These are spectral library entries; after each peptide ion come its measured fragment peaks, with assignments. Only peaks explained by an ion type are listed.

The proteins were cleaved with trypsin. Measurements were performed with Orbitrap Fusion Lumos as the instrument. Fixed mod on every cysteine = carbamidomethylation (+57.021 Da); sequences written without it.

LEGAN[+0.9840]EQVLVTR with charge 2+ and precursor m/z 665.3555
• (129.0658,3.60) <int. GA>
• (175.1190,23.08) <y1>
• (187.0713,5.12) <int. EG>
• (201.1236,5.84) <int. VT>
• (215.1393,60.35) <a2>
• (228.1344,4.44) <int. QV>
• (240.0984,3.81) <int. EQ-H2O>
• (243.1344,32.54) <b2>
• (244.0932,12.79) <int. GAN[+0.9840]>
• (245.0771,6.05) <int. N[+0.9840]E>
• (258.1092,5.49) <int. EQ>
• (276.1668,18.09) <y2>
• (300.1563,21.64) <b3>
• (355.1260,6.08) <int. N[+0.9840]EQ-H2O>
• (358.2090,10.07) <y3-NH3>
• (373.1370,7.98) <int. N[+0.9840]EQ>
• (375.2360,19.23) <y3>
• (486.2224,3.87) <b5>
• (488.3199,29.69) <y4>
• (587.3894,24.18) <y5>
• (698.4232,4.70) <y6-NH3>
• (715.4474,28.54) <y6>
• (844.4894,31.76) <y7>
• (959.5173,40.99) <y8>
• (1030.5521,11.76) <y9>
• (1087.5750,100.00) <y10>
• (1198.6002,5.87) <y11-H2O>
• (1199.6061,6.26) <y11-H2O isotope>
• (1216.6178,14.90) <y11>
Certainty: confident, 99%

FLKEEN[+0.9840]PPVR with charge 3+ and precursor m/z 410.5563
• (120.0803,100.00) <immonium F>
• (158.0918,4.38) <y1-NH3>
• (169.1329,6.95) <int. PV-CO>
• (175.1184,50.68) <y1>
• (186.1233,6.27) <y3^2+>
• (197.1281,5.65) <int. PV>
• (233.1645,22.13) <a2>
• (234.6499,24.77) <y4^2+>
• (240.1342,8.38) <int. KE-H2O>
• (242.1864,7.10) <int. LK>
• (258.1444,4.53) <int. KE>
• (261.1581,4.21) <b2>
• (274.1878,7.10) <y2>
• (294.1819,4.06) <int. PPV>
• (353.2282,5.43) <y3-H2O>
• (354.2136,9.48) <y3-NH3>
• (371.2396,77.44) <y3>
• (451.2672,6.23) <y4-NH3>
• (468.2924,93.51) <y4>
• (485.2509,4.43) <y8^2+>
• (500.2802,4.09) <b4-H2O>
• (502.2141,21.85) <int. KEEN[+0.9840]>
• (518.2969,7.19) <b4>
• (583.3201,4.01) <y5>
• (647.3374,5.11) <b5>
• (762.3682,8.44) <b6>
• (841.4048,9.28) <y7>
Certainty: confident, 99%

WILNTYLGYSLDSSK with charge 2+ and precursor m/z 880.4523
• (147.1127,11.52) <y1>
• (159.0914,23.10) <immonium W>
• (201.1235,9.00) <int. SL>
• (216.0981,11.74) <int. NT>
• (228.1340,8.72) <int. LN>
• (234.1453,6.20) <y2>
• (272.1762,100.00) <a2>
• (300.1714,33.11) <b2>
• (321.1772,12.61) <y3>
• (436.2052,15.98) <y4>
• (549.2903,8.06) <y5>
• (636.3222,24.72) <y6>
• (799.3877,14.18) <y7>
• (856.4081,52.15) <y8>
• (969.4959,32.35) <y9>
• (1132.5604,25.34) <y10>
• (1215.5934,5.48) <y11-H2O>
• (1233.6082,21.31) <y11>
• (1329.6519,5.49) <y12-H2O>
• (1330.6381,7.64) <y12-NH3>
• (1347.6583,23.86) <y12>
• (1443.7087,6.65) <y13-NH3>
• (1460.7413,32.96) <y13>
• (1573.8108,6.42) <y14>
Certainty: confident, 99%

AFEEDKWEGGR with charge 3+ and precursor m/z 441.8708
• (120.0807,100.00) <immonium F>
• (158.0926,7.46) <y1-NH3>
• (159.0918,7.79) <immonium W>
• (175.1190,38.91) <y1>
• (191.1180,46.05) <a2>
• (219.1127,8.05) <b2>
• (289.1623,23.38) <y3>
• (366.6935,7.27) <y6^2+>
• (418.2043,29.65) <y4>
• (436.1962,8.27) <p-NH3^3+>
• (479.7229,7.58) <y8-H2O^2+>
• (488.7284,6.97) <y8^2+>
• (544.2488,18.70) <y9-H2O^2+>
• (604.2842,48.88) <y5>
• (732.3776,9.93) <y6>
• (847.4045,11.68) <y7>
Certainty: confident, 99%